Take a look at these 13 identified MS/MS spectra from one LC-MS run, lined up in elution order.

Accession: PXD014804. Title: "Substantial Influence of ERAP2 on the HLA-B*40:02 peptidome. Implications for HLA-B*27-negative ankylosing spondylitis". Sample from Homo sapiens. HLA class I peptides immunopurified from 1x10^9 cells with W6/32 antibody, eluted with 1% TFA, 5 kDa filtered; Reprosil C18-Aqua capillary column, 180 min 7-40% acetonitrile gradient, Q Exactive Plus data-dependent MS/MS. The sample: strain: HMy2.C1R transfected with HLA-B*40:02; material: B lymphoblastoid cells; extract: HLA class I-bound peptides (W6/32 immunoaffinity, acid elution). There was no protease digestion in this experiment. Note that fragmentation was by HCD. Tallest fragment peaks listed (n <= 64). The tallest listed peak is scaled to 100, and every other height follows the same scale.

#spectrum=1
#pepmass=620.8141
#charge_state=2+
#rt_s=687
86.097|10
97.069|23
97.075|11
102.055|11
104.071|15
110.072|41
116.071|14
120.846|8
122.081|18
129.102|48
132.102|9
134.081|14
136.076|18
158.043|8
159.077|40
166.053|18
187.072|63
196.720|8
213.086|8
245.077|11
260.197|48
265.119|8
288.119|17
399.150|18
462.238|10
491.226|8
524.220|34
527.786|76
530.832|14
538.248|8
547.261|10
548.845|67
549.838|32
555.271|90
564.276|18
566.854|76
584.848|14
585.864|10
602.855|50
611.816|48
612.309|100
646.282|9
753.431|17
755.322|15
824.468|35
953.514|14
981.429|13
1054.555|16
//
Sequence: GETEANNHKKL
Probability: 90%
Assignments:
imm(L/I): 86.097
imm(E): 102.055
imm(H): 110.072
y1: 132.102
a2: 159.077
b2: 187.072
y2: 260.197
b3: 288.119
b4-H2O: 399.150
b9++: 491.226
y9++: 527.786
b10++: 555.271
parent-H2O++: 611.816
parent-NH3++: 612.309
y6: 753.431
y7: 824.468
y8: 953.514
b9: 981.429
y9: 1054.555

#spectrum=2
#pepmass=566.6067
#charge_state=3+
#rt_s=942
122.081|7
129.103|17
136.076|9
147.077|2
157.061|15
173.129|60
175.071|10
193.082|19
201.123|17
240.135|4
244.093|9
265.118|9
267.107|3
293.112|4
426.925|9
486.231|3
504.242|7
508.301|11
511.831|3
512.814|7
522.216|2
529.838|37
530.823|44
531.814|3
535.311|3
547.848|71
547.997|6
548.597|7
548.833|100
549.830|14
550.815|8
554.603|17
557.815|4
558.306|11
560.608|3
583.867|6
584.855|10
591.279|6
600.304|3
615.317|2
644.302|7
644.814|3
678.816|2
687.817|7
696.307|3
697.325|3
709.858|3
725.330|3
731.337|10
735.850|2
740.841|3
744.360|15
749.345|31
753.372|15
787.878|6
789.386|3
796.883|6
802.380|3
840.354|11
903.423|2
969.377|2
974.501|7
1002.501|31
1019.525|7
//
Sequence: SIGGRGSSSGGVKSSGGSSS
Probability: 90%
Assignments:
a2: 173.129
y2-H2O: 175.071
y2: 193.082
b2: 201.123
b3-H2O: 240.135
parent-H2O+++: 560.608
b14-H2O++: 600.304
b7: 615.317
y8: 696.307
b17++: 709.858
y18-NH3++: 740.841
b18-H2O++: 744.360
y18++: 749.345
b18++: 753.372
b19-H2O++: 787.878
b9: 789.386
b19++: 796.883
b11: 903.423
a12: 974.501
b12: 1002.501

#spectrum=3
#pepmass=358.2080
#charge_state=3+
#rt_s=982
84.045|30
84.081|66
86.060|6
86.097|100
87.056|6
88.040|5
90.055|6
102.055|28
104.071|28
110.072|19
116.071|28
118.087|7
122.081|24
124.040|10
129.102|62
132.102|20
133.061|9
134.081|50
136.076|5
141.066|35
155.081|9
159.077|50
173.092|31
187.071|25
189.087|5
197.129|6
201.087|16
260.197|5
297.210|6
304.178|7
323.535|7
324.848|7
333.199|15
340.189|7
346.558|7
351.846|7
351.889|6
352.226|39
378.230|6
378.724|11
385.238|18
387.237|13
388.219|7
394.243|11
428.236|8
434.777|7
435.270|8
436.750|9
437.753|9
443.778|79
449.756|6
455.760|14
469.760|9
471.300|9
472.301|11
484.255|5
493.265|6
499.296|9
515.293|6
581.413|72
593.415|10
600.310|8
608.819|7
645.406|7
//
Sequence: GELQDRKKV
Probability: 99%
Assignments:
imm(E-H2O): 84.045
imm(K-NH3): 84.081
imm(L/I): 86.097
imm(D): 88.040
imm(E): 102.055
y1: 118.087
a2: 159.077
b2: 187.071
y6-H2O++: 378.230
y6-NH3++: 378.724
y6++: 387.237
y7-H2O++: 434.777
y7++: 443.778
b8-NH3++: 469.760
y8-H2O++: 499.296
y5: 645.406

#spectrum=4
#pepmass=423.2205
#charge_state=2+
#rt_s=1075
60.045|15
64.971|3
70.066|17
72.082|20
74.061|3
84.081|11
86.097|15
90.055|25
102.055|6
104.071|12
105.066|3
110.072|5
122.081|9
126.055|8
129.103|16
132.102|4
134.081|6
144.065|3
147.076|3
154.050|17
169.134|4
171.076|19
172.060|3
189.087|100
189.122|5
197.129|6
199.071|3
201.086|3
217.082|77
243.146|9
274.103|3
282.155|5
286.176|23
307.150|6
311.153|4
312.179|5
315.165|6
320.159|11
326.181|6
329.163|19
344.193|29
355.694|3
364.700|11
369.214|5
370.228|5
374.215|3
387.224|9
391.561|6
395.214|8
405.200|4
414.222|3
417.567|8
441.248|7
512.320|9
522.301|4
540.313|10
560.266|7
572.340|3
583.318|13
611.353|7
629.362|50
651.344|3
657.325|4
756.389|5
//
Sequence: SEGGKTPVA
Probability: 99%
Assignments:
a1: 60.045
imm(P): 70.066
imm(V): 72.082
imm(T): 74.061
imm(K-NH3): 84.081
y1: 90.055
imm(E): 102.055
int. PV-CO: 169.134
a2: 189.087
y2: 189.122
int. PV: 197.129
b2-H2O: 199.071
b2: 217.082
int. GGK: 243.146
b3: 274.103
y3: 286.176
b7-H2O++: 320.159
b7++: 329.163
int. GGKT: 344.193
y4-H2O: 369.214
y4: 387.224
b6: 560.266
y6: 572.340
y7-H2O: 611.353
y7: 629.362
b7: 657.325
b8: 756.389

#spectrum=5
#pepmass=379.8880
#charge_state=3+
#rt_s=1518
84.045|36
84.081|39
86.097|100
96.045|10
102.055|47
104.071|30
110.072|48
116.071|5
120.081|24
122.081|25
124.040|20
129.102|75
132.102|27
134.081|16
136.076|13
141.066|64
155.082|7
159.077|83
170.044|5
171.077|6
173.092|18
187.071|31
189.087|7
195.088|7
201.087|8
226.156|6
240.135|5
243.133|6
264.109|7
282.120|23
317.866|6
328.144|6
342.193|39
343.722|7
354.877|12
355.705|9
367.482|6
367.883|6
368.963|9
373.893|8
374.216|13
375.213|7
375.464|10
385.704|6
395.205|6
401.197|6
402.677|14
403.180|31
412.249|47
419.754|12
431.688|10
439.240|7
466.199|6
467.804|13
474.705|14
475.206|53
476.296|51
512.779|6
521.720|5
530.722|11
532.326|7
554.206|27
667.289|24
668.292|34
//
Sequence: GEKHRELRL
Probability: 95%
Assignments:
imm(E-H2O): 84.045
imm(K-NH3): 84.081
imm(L/I): 86.097
imm(E): 102.055
imm(H): 110.072
y1: 132.102
a2: 159.077
b2: 187.071
y7+++: 317.866
y5++: 343.722
parent-NH3+++: 374.216
int. EKH: 395.205
y6++: 412.249
y7++: 476.296

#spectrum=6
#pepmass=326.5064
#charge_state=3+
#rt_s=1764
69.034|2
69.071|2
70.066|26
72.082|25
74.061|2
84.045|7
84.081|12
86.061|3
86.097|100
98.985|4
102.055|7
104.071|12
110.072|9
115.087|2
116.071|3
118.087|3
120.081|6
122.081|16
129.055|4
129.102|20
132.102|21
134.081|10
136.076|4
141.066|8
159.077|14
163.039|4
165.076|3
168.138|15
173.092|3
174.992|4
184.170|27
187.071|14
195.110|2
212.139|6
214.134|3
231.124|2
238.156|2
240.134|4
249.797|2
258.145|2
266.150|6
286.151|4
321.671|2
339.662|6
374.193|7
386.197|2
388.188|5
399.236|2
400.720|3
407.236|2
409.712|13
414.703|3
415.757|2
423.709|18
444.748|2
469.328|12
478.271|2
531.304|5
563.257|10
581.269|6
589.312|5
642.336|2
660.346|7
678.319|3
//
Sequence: GEEKHPPAL
Probability: 99%
Assignments:
imm(P): 70.066
imm(E-H2O): 84.045
imm(K-NH3): 84.081
imm(L/I): 86.097
imm(E): 102.055
imm(H): 110.072
y1: 132.102
a2: 159.077
b2: 187.071
int. EK-H2O: 240.134
int. EK: 258.145
int. PPA: 266.150
b6++: 339.662
b7++: 388.188
b8-H2O++: 414.703
b8++: 423.709
b5-H2O: 563.257
b5: 581.269
b6: 678.319

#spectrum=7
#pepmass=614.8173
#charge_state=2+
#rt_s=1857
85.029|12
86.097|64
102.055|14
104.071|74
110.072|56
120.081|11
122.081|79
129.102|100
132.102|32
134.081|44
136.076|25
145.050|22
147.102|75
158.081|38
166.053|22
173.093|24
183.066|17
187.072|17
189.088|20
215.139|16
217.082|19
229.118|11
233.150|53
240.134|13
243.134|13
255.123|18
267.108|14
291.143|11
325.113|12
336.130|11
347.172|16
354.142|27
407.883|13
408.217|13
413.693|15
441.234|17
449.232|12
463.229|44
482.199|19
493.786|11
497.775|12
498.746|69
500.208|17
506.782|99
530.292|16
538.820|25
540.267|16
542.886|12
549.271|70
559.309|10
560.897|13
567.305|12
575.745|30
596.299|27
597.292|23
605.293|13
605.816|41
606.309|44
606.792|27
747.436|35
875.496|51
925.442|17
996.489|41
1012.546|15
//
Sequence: SEHQSRTVATL
Probability: 99%
Assignments:
imm(L/I): 86.097
imm(E): 102.055
imm(H): 110.072
y1: 132.102
int. AT: 173.093
a2: 189.088
y2-H2O: 215.139
b2: 217.082
y2: 233.150
int. EH: 267.108
b3-H2O: 336.130
b3: 354.142
b7++: 413.693
b8++: 463.229
b4: 482.199
y9-H2O++: 497.775
b9++: 498.746
y9++: 506.782
b10-H2O++: 540.267
b10++: 549.271
parent-H2O++: 605.816
parent-NH3++: 606.309
y7: 747.436
y8: 875.496
b8: 925.442
b9: 996.489
y9: 1012.546

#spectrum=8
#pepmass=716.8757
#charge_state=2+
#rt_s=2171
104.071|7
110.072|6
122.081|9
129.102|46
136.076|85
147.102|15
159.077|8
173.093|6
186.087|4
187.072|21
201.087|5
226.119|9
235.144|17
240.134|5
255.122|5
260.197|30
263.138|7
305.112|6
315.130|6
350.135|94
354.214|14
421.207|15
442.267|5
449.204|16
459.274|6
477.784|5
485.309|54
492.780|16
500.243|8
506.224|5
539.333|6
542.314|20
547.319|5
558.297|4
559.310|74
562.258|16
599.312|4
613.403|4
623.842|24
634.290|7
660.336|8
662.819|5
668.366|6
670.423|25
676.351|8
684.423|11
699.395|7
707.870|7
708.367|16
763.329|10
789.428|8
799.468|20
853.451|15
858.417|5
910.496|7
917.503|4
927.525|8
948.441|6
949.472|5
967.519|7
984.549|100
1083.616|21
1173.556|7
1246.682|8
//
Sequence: GEYVGQEGKPQKL
Probability: 99%
Assignments:
imm(Y): 136.076
a2: 159.077
int. GQ: 186.087
b2: 187.072
int. PQ: 226.119
int. YV-CO: 235.144
y2: 260.197
int. YV: 263.138
int. GQE: 315.130
b3: 350.135
int. KPQ: 354.214
a4: 421.207
b4: 449.204
y4: 485.309
y9++: 492.780
b5: 506.224
y10++: 542.314
y5: 613.403
y11++: 623.842
b6: 634.290
y6: 670.423
parent-H2O++: 707.870
parent-NH3++: 708.367
b7: 763.329
y7: 799.468
y8-NH3: 910.496
y8: 927.525
b9: 948.441
y9-NH3: 967.519
y9: 984.549
y10: 1083.616
b11: 1173.556
y11: 1246.682

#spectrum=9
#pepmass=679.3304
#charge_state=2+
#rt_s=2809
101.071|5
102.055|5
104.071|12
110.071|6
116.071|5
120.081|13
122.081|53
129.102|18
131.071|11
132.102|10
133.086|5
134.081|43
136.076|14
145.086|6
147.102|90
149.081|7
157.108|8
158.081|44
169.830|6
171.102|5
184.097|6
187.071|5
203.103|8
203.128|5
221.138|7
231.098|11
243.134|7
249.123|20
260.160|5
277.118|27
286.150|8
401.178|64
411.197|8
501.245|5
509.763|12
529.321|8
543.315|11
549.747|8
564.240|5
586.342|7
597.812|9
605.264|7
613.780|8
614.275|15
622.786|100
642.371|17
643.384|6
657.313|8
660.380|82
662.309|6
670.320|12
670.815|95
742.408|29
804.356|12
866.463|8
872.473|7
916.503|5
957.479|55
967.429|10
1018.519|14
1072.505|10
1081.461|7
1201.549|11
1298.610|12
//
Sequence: REDYTRYNQL
Probability: 99%
Assignments:
imm(Q): 101.071
imm(E): 102.055
y1: 132.102
imm(Y): 136.076
y2-NH3: 243.134
y2: 260.160
b2: 286.150
b3: 401.178
b6++: 411.197
b8++: 549.747
b4: 564.240
b9-NH3++: 605.264
b9++: 613.780
parent-H2O++: 670.320
parent-NH3++: 670.815
b6-NH3: 804.356
y7: 957.479
b7-NH3: 967.429
y8: 1072.505
b8-NH3: 1081.461
y9: 1201.549

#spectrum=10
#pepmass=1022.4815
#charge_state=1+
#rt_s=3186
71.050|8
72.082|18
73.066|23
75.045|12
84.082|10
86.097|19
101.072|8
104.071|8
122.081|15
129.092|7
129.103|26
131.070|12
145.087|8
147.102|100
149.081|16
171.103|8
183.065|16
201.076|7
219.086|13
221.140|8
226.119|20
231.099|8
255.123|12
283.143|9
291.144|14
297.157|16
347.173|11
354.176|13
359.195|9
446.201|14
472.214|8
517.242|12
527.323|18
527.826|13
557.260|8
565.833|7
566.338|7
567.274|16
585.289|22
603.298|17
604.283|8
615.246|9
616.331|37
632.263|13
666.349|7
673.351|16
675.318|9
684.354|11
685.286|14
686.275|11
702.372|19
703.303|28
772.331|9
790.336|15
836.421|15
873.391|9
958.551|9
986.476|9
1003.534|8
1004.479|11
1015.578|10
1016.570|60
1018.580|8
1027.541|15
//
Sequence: GEYGPQASTL
Probability: 99%
Assignments:
imm(L/I): 86.097
imm(Q): 101.072
int. PQA: 297.157
int. GPQA: 354.176
int. YGPQ: 446.201
b6-NH3: 615.246
y6: 616.331
b6: 632.263
y7: 673.351
b7-H2O: 685.286
b7-NH3: 686.275
b7: 703.303
b8-H2O: 772.331
b8: 790.336
y8: 836.421
parent-H2O: 1004.479

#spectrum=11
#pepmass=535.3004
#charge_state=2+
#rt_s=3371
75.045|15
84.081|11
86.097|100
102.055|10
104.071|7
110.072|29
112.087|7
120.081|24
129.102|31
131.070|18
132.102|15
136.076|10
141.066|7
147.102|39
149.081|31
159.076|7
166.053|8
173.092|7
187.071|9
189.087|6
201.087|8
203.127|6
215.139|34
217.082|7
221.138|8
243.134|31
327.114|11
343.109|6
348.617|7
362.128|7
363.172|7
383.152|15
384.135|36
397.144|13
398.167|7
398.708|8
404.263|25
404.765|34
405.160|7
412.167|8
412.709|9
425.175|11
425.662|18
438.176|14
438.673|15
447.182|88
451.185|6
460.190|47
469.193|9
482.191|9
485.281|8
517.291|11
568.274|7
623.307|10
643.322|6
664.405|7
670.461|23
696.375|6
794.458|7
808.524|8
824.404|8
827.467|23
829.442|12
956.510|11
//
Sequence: IEYFKEKL
Probability: 90%
Assignments:
imm(K-NH3): 84.081
imm(L/I): 86.097
imm(E): 102.055
imm(F): 120.081
y1: 132.102
imm(Y): 136.076
a2: 215.139
b2: 243.134
int. EYFK: 568.274
y5: 664.405
y6: 827.467
y7: 956.510

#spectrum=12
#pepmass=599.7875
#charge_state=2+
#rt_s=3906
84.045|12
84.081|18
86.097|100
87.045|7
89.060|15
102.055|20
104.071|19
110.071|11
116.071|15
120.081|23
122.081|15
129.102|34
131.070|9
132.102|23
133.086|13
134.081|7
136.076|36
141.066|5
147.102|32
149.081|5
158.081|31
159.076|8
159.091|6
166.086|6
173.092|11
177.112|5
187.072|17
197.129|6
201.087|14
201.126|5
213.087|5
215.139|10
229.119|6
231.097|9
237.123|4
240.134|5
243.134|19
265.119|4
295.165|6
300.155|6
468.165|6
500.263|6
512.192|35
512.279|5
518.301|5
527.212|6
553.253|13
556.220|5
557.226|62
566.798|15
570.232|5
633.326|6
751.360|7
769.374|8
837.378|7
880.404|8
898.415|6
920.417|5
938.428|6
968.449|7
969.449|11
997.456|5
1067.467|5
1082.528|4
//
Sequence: KEFLDGM[+15.9949]TEL
Probability: 99%
Assignments:
imm(E-H2O): 84.045
imm(K-NH3): 84.081
imm(L/I): 86.097
imm(E): 102.055
imm(F): 120.081
y1: 132.102
b2-H2O: 240.134
y2-H2O: 243.134
b4: 518.301
b5: 633.326
b7: 837.378
b8-H2O: 920.417
b8: 938.428
b9: 1067.467

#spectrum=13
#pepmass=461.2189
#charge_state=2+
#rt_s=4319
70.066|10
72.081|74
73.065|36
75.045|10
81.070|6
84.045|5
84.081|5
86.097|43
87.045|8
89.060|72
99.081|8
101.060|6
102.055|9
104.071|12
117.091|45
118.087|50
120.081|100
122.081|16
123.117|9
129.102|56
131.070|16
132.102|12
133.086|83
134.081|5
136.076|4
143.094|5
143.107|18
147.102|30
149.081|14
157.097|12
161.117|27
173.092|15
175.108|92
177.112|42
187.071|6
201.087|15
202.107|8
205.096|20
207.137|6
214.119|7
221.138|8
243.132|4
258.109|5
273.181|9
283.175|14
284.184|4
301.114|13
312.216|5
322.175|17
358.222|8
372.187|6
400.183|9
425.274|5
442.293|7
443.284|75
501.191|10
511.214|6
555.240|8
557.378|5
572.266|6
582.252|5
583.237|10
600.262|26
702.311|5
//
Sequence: AEGENVFGV
Probability: 99%
Assignments:
imm(V): 72.081
imm(E-H2O): 84.045
imm(E): 102.055
y1: 118.087
imm(F): 120.081
y2-H2O: 157.097
a2: 173.092
y2: 175.108
b2: 201.087
b3: 258.109
int. GEN: 301.114
y3: 322.175
int. GENV: 400.183
b5: 501.191
a6: 572.266
b6-H2O: 582.252
b6-NH3: 583.237
b6: 600.262